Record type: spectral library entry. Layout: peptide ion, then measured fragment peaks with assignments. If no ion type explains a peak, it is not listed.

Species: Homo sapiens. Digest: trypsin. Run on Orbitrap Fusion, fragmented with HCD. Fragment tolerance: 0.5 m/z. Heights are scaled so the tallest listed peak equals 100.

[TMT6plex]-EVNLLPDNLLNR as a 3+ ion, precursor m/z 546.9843
175.17 12 y1+
402.35 10 y3+
458.35 14 b2+
515.43 10 y4+
544.40 10 a3+
572.43 94 b3+
573.42 20 b3+ 13C
629.45 35 y5+
657.52 26 a4+
685.49 84 b4+
686.50 23 b4+ 13C
744.54 15 y6+
798.60 13 b5+
841.57 100 y7+
842.59 32 y7+ 13C
Certainty: confident, 99%